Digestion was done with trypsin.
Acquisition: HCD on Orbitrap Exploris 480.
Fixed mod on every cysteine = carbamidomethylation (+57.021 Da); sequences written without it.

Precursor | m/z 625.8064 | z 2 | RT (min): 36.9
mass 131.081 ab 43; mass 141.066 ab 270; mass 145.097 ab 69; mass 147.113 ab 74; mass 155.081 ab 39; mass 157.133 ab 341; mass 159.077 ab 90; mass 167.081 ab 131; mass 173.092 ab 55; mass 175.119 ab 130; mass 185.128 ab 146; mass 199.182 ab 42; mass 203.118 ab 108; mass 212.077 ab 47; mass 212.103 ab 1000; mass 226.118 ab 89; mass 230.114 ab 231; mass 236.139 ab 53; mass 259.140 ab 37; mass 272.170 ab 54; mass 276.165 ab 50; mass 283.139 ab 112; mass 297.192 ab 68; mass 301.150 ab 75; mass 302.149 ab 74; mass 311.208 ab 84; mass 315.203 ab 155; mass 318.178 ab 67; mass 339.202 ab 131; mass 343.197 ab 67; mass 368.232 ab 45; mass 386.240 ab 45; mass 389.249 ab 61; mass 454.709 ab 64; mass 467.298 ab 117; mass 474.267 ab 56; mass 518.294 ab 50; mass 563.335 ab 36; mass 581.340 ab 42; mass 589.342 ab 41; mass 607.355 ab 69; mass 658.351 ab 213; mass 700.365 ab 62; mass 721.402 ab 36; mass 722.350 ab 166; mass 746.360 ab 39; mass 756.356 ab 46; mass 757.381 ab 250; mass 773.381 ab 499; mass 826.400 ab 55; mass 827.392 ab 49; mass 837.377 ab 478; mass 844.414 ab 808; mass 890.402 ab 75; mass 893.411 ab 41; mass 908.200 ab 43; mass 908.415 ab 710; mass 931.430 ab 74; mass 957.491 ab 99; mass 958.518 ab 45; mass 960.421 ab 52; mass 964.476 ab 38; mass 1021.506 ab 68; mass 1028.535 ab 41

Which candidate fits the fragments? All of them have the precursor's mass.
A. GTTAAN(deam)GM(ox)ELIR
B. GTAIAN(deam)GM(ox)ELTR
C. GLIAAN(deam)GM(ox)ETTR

GTAIAN(deam)GM(ox)ELTR, option B.

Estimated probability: 99%
Identified fragments: [(131.081, "a2"), (141.066, "b2-H2O"), (145.097, "TA-CO internal"), (155.081, "TA-H2O internal"), (157.133, "AI-CO internal"), (159.077, "b2"), (173.092, "TA internal"), (175.119, "y1"), (185.128, "AI internal"), (212.103, "b3-H2O"), (230.114, "b3"), (259.140, "y2-NH3"), (276.165, "y2"), (315.203, "a4"), (343.197, "b4"), (389.249, "y3"), (454.709, "y8 2+"), (518.294, "y4"), (658.351, "y6-CH4SO"), (722.350, "y6"), (773.381, "y7-CH4SO"), (837.377, "y7"), (844.414, "y8-CH4SO"), (890.402, "y8-H2O"), (908.415, "y8"), (1021.506, "y9"), (1028.535, "y10-CH4SO")]